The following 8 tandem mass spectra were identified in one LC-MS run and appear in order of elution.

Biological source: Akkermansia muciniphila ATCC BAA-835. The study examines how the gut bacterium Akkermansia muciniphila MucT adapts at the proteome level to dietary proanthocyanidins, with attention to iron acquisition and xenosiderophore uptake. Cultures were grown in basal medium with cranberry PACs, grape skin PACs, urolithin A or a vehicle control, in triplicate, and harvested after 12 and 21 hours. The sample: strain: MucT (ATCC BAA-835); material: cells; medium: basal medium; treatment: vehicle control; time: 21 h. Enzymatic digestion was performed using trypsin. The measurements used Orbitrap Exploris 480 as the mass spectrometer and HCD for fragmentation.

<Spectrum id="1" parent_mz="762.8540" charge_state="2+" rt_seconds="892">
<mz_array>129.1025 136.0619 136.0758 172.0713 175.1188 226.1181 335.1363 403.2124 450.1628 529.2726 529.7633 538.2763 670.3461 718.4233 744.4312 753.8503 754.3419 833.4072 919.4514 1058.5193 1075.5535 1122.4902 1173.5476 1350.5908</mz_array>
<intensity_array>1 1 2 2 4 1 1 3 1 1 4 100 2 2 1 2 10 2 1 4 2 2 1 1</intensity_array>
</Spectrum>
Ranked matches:
1. NGYDPQYGARPMR	90%
Mods: none
Calculated monoisotopic mass: 1523.6939 Da
Bond coverage: 5 of 12
Protein: ATPase AAA-2 domain protein (Amuc_0059, B2ULB6)
Location: 784-796
Annotated peaks: 538.2763 is y9++; 754.3419 is precursor-NH3++; 529.7633 is y9-NH3++; 1058.5193 is y9-NH3; 175.1188 is y1; 403.2124 is y3; 670.3461 is y6-NH3; 833.4072 is y7-NH3; 1075.5535 is y9; 136.0758 is imm. Y; 172.0713 is b2; 753.8503 is precursor-H2O++; 1122.4902 is b10; 226.1181 is internal PQ; 1173.5476 is y10-NH3; 450.1628 is b4; 1350.5908 is b12; 335.1363 is b3

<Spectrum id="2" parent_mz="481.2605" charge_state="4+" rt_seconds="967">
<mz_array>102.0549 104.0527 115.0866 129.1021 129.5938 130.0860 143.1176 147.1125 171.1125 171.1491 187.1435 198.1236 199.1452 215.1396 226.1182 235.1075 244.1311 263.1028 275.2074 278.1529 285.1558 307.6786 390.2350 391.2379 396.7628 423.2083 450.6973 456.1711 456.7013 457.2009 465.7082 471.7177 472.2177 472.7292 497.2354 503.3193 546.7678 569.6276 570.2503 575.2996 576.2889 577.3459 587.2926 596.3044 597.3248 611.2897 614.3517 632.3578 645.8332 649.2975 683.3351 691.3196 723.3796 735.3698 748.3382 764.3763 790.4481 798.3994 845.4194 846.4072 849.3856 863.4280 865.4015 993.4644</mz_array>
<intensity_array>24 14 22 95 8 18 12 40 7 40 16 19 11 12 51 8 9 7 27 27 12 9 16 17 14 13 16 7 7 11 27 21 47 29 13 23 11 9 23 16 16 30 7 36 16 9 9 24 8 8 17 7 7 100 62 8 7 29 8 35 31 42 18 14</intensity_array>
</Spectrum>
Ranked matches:
1. VVKTDDRFTEVEIDKK	99%
Mods: none
Calculated monoisotopic mass: 1921.0157 Da
Bond coverage: 8 of 15
Protein: Alpha-1,3-galactosidase B (glaB, B2UNU8)
Location: 340-355
Annotated peaks: 129.1021 is y1-H2O; 147.1125 is y1; 171.1491 is a2; 596.3044 is b10++; 798.3994 is y13++; 275.2074 is y2; 102.0549 is imm. E; 632.3578 is y5; 503.3193 is y4; 130.0860 is y1-NH3; 390.2350 is y3; 575.2996 is y14+++; 199.1452 is b2; 614.3517 is y5-H2O; 307.6786 is y5-H2O++; 129.5938 is y2-NH3++; 645.8332 is b11++; 587.2926 is b10-H2O++

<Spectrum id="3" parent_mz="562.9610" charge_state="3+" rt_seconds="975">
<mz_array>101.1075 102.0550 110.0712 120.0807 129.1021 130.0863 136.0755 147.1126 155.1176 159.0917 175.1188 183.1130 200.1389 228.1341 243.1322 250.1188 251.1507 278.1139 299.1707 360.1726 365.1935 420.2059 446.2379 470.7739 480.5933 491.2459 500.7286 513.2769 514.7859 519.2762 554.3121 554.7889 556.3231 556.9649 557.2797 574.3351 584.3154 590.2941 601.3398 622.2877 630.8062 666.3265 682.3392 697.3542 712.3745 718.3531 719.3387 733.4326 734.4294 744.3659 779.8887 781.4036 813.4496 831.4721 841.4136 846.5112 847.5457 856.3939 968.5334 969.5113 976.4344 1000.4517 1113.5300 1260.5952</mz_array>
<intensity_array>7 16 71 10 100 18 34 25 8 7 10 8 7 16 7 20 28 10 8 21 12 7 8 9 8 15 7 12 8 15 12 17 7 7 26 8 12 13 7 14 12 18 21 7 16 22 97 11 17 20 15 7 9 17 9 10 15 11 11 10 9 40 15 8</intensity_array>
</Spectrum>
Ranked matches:
1. KAGVAFIGSHPMAGSEK	99%
Mods: none
Calculated monoisotopic mass: 1685.8559 Da
Bond coverage: 12 of 16
Protein: Prephenate dehydrogenase (Amuc_0337, B2UMX0)
Location: 121-137
Annotated peaks: 129.1021 is y1-H2O; 719.3387 is y7; 110.0712 is imm. H; 1000.4517 is y10; 147.1126 is y1; 360.1726 is y7++; 744.3659 is y15++; 130.0863 is y1-NH3; 666.3265 is y13++; 831.4721 is b9; 102.0550 is imm. E; 228.1341 is internal AGV; 779.8887 is y16++; 491.2459 is y5; 1113.5300 is y11; 622.2877 is y6; 630.8062 is y12++; 968.5334 is b10; 856.3939 is y8; 120.0807 is b3-H2O++; 574.3351 is b6; 1260.5952 is y12; 299.1707 is internal AGVA; 183.1130 is b2-NH3; 200.1389 is b2; 697.3542 is b15-H2O++; 556.3231 is b6-H2O; 101.1075 is a1; 420.2059 is y4; 500.7286 is y10++
Another precursor seems to contribute: LHNPDYGKKPSEVVYGDVTK, 4+, precursor 562.29. Ions: 251.1507 is b2; 365.1935 is b3; 519.2762 is y5; 682.3392 is y6; 781.4036 is y7

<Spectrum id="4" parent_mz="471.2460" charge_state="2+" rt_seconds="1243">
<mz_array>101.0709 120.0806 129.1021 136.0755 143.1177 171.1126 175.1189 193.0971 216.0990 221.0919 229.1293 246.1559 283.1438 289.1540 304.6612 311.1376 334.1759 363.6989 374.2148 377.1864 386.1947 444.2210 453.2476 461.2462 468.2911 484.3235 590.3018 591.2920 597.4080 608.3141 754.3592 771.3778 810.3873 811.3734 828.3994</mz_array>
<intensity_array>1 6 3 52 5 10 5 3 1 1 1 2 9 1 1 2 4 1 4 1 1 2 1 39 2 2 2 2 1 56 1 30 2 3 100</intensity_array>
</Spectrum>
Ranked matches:
1. IGYFSQAR	99%
Mods: none
Calculated monoisotopic mass: 940.4767 Da
Bond coverage: 7 of 7
Protein: ABC transporter related (Amuc_0996, B2UQT9)
Location: 381-388
Annotated peaks: 828.3994 is y7; 608.3141 is y5; 136.0755 is imm. Y; 461.2462 is y4; 771.3778 is y6; 171.1126 is b2; 283.1438 is internal YF-CO; 120.0806 is imm. F; 175.1189 is y1; 143.1177 is a2; 334.1759 is b3; 374.2148 is y3; 193.0971 is internal GY-CO; 811.3734 is y7-NH3; 591.2920 is y5-NH3; 246.1559 is y2; 590.3018 is y5-H2O; 444.2210 is y4-NH3; 810.3873 is y7-H2O; 311.1376 is internal YF; 229.1293 is y2-NH3; 221.0919 is internal GY; 101.0709 is imm. Q; 386.1947 is y6++; 304.6612 is y5++; 377.1864 is y6-H2O++; 216.0990 is internal SQ

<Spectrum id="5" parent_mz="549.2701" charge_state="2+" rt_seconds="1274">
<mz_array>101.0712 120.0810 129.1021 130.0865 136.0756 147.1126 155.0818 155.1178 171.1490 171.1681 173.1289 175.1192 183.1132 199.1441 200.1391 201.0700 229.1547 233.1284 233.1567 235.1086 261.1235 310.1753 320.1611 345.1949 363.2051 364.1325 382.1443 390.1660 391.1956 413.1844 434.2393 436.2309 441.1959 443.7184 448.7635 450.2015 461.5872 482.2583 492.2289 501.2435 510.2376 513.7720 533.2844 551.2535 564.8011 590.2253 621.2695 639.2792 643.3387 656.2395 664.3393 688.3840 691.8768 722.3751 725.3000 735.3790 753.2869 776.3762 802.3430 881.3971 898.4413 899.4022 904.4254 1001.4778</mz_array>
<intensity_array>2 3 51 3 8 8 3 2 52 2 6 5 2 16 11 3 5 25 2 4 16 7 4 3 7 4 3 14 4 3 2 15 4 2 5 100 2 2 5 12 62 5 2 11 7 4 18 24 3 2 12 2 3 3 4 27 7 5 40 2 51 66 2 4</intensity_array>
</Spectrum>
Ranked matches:
1. VVPYEPCYK	99%
Mods: none
Calculated monoisotopic mass: 1096.5263 Da
Bond coverage: 7 of 8
Protein: Transcriptional regulator, MarR family with acetyltransferase activity (Amuc_0834, B2UQD2)
Location: 167-175
Annotated peaks: 450.2015 is y7++; 899.4022 is y7; 510.2376 is y4; 171.1490 is a2; 129.1021 is y1-H2O; 802.3430 is y6; 233.1284 is internal PY-CO; 639.2792 is y5; 621.2695 is y5-H2O; 199.1441 is b2; 261.1235 is internal PY; 390.1660 is internal PYE; 147.1126 is y1; 136.0756 is imm. Y; 753.2869 is internal PYEPCY; 310.1753 is y2; 492.2289 is y4-H2O; 441.1959 is y7-H2O++; 364.1325 is internal PCY; 590.2253 is internal PYEPC; 201.0700 is internal PC; 130.0865 is y1-NH3; 413.1844 is y3

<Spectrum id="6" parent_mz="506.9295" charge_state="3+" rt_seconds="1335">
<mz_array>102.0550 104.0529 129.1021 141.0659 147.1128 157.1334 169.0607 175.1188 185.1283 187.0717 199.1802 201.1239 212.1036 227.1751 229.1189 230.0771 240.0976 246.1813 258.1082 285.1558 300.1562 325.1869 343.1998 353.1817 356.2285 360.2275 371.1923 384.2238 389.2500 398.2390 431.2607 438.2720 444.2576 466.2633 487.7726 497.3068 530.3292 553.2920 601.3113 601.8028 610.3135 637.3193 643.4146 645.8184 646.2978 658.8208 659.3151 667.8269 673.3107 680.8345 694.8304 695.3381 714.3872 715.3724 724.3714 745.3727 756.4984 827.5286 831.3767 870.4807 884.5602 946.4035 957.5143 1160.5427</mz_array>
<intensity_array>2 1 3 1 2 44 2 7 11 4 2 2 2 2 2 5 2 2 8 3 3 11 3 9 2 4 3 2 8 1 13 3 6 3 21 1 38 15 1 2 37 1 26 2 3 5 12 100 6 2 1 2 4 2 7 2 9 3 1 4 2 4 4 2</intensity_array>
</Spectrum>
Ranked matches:
1. ALDNMSGVARDTLR	99%
Mods: none
Calculated monoisotopic mass: 1517.7620 Da
Bond coverage: 8 of 13
Protein: Transcriptional regulator, TraR/DksA family (Amuc_0096, B2ULP7)
Location: 73-86
Annotated peaks: 667.8269 is y12++; 157.1334 is a2; 610.3135 is y11++; 487.7726 is y9++; 553.2920 is y10++; 659.3151 is y12-NH3++; 185.1283 is b2; 389.2500 is y3; 175.1188 is y1; 724.3714 is y13++; 444.2576 is y8++; 658.8208 is y12-H2O++; 230.0771 is internal DN; 714.3872 is y6-NH3; 957.5143 is y9-NH3; 870.4807 is y8-NH3; 300.1562 is b3; 601.8028 is y11-NH3++; 229.1189 is internal LD; 201.1239 is internal LD-CO; 104.0529 is imm. M; 601.3113 is y11-H2O++
Another precursor seems to contribute: EGALIVANVK, 2+, precursor 507.30. Ions: 147.1128 is y1; 187.0717 is b2; 246.1813 is y2; 258.1082 is b3; 371.1923 is b4; 431.2607 is y4; 530.3292 is y5; 643.4146 is y6; 756.4984 is y7; 827.5286 is y8; 884.5602 is y9

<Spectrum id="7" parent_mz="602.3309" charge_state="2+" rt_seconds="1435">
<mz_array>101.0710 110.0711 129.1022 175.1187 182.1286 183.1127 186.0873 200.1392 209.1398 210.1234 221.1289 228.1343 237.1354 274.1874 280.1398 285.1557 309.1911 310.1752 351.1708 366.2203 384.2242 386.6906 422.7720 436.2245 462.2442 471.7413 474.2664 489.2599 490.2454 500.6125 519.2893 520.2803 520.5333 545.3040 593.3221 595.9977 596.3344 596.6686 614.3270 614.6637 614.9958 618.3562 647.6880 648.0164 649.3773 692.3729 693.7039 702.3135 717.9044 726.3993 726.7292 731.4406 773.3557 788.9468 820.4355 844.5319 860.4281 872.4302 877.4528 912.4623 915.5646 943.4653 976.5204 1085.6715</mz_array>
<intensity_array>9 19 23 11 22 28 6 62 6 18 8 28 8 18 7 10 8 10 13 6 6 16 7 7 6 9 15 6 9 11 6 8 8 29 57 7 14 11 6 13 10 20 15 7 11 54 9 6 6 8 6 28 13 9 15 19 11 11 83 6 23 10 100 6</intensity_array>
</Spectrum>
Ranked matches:
1. QVVGQFAAEVR	99%
Mods: none
Calculated monoisotopic mass: 1202.6408 Da
Bond coverage: 8 of 10
Protein: Large ribosomal subunit protein uL6 (rplF, B2UQM5)
Location: 139-149
Annotated peaks: 976.5204 is y9; 877.4528 is y8; 200.1392 is a2; 593.3221 is precursor-H2O++; 692.3729 is y6; 545.3040 is y5; 228.1343 is b2; 274.1874 is y2; 210.1234 is b2-H2O; 474.2664 is y4; 820.4355 is y7; 175.1187 is y1; 860.4281 is y8-NH3; 285.1557 is internal VGQ; 310.1752 is b3-NH3; 101.0710 is a1; 309.1911 is b3-H2O; 384.2242 is b4; 186.0873 is internal GQ; 912.4623 is b9-H2O
Another precursor seems to contribute: QVAAHPDAVALIVRSEK, 3+, precursor 602.01. Ions: 519.2893 is y4; 618.3562 is y5; 731.4406 is y6; 915.5646 is y8; 1085.6715 is y10

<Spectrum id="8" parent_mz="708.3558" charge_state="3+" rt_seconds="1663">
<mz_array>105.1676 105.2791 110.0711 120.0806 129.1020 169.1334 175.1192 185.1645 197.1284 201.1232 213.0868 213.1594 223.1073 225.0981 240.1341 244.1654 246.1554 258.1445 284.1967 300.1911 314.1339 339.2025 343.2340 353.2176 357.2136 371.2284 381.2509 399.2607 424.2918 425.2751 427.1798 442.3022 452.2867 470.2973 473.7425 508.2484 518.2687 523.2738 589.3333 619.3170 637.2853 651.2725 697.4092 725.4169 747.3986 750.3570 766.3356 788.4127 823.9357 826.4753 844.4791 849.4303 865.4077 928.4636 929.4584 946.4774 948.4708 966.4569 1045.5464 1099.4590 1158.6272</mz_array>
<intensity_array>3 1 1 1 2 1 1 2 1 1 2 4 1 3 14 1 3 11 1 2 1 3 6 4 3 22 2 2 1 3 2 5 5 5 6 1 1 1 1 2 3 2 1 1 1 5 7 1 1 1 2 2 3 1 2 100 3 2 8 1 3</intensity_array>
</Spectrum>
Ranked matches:
1. EVSKVSITPDTTVEEFDAR	90%
Mods: none
Calculated monoisotopic mass: 2122.0430 Da
Bond coverage: 8 of 18
Protein: Band 7 protein (Amuc_1175, B2URB5)
Location: 72-90
Annotated peaks: 766.3356 is y6; 637.2853 is y5; 865.4077 is y7; 246.1554 is y2; 966.4569 is y8; 844.4791 is b8; 175.1192 is y1; 120.0806 is imm. F; 201.1232 is a2; 826.4753 is b8-H2O; 508.2484 is y4; 725.4169 is b7-H2O
Another precursor seems to contribute: ASVLVPVMTTGANR, 2+, precursor 708.39. Ions: 258.1445 is b3; 371.2284 is b4; 470.2973 is b5; 518.2687 is y5; 619.3170 is y6; 750.3570 is y7; 849.4303 is y8; 946.4774 is y9; 1045.5464 is y10; 1158.6272 is y11